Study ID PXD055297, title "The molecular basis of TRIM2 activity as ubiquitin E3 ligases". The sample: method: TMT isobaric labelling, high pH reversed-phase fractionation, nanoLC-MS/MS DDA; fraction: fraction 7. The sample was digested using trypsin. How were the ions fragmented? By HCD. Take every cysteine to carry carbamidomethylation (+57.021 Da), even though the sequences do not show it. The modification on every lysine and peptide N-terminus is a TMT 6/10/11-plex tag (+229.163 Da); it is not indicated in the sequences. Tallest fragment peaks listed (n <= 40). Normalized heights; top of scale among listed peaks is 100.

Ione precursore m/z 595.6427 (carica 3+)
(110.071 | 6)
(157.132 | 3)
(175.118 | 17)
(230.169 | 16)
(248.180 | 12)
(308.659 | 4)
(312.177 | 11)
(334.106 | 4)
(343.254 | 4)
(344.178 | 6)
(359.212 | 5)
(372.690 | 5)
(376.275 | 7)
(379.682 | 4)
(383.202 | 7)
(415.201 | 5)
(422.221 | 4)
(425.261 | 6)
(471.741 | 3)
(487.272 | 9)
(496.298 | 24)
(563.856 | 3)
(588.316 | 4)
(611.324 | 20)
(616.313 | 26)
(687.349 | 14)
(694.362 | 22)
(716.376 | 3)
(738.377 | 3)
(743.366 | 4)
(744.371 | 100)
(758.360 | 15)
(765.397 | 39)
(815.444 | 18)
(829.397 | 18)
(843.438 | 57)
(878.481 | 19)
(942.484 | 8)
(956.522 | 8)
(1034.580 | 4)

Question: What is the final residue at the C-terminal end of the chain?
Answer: Arginine, written R.

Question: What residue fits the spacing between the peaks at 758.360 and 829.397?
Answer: Subtraction gives 71.037, which matches the residue mass of alanine (A) (71.037).

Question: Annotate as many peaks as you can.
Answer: 744.37 b5 | 843.44 b6 | 765.40 y7-CH4SO | 616.31 b3 | 496.30 y4 | 694.36 y6-CH4SO | 611.32 y5 | 878.48 y8-CH4SO | 829.40 y7 | 815.44 a6 | 175.12 y1 | 230.17 intact tag | 758.36 y6 | 687.35 b4 | 312.18 y2 | 487.27 b2 | 942.48 y8 | 956.52 b7 | 383.20 y7-CH4SO++ | 110.07 imm H | 425.26 y3 | 359.21 b1 | 415.20 y7++ | 588.32 a3 | 379.68 y6++ | 334.11 internal AM(+15.99)D | 716.38 a5 | 471.74 y8++

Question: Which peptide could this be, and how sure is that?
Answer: EQEAGVLAM(+15.99)DALHR
ID confidence: almost certain
Other contenders: none close

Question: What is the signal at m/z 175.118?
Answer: m/z 175.118, ion y1, the last residue (R), charge 1+.

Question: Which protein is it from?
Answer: TATA-binding protein-associated factor 172 (BTAF1, O14981, Homo sapiens), residues 1481 to 1494; it is shared, with other genes numbering 1.

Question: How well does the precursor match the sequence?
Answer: m/z calculated: 595.6436. Resulting error: -1.5 ppm.